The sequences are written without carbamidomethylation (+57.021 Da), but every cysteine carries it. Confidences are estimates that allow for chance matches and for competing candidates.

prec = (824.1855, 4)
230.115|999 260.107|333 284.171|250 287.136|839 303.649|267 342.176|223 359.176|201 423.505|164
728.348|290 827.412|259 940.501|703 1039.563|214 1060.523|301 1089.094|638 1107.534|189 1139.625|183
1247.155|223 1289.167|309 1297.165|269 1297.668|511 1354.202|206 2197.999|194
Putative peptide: TQGMAVITSNNPSLKLNQNDKVIVNMGAAHK
Estimated probability: 90%
Mods: none; Chemical formula: C139H237N43O45S2; Calculated mass: 3292.7020 Da; Mass error: +3.3 ppm; Intensity explained: 71%; Bond coverage: 9 of 30; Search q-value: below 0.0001
Peak identities:
230.115|999 [b2+] 260.107|333 [int GMA] 284.171|250 [y2+] 287.136|839 [b3+] 303.649|267 [n/a] 342.176|223 [n/a] 359.176|201 [int GMAV] 423.505|164 [n/a]
728.348|290 [y7+] 827.412|259 [y8+] 940.501|703 [y9+] 1039.563|214 [y10+] 1060.523|301 [n/a] 1089.094|638 [y20++] 1107.534|189 [n/a] 1139.625|183 [n/a]
1247.155|223 [n/a] 1289.167|309 [n/a] 1297.165|269 [y24++] 1297.668|511 [y24++ 13C] 1354.202|206 [n/a] 2197.999|194 [n/a]

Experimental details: The sample was sourced from Streptococcus mutans serotype C. Sample conditions: material: cytoplasmic membrane; medium: Terleckyj defined medium; genotype: srtA deletion. Proteins were proteolysed with trypsin. Instrument | Q Exactive HF.